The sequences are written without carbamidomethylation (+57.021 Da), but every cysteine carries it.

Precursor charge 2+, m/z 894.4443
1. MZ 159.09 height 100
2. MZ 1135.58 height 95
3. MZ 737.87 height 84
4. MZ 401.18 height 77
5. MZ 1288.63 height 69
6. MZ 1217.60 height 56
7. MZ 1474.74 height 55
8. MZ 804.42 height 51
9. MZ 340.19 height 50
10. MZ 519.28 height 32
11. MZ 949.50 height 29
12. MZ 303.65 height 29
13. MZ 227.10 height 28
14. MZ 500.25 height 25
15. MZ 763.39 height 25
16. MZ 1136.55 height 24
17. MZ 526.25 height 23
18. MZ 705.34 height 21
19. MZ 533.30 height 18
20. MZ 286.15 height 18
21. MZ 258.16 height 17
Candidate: DVWVAGEQVVADGESVK
Probability correct: 90%
Modified residues: none | Theoretical neutral mass: 1786.8737 Da | Precursor mass error: +0.2 ppm | Intensity explained: 50% | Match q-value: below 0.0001 | Protein match: N-ethylammeline chlorohydrolase (RAM_47565, A0A9R0P7W5) | Position in protein: 400-416 | Precursor neutral mass: 1786.874 Da
Marked peaks:
ion	m/z
Imm-W	159.09
b3	401.18
y13	1288.63
y12	1217.60
y8	804.42
y5	519.28
b4	500.25
y7	705.34
internal-VW	286.15
internal-VW-CO	258.16

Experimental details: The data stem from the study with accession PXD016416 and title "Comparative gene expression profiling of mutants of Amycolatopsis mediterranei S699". Sample organism: Amycolatopsis mediterranei S699. Sample details: material: cells. Proteins were digested with trypsin. Recorded on Q Exactive.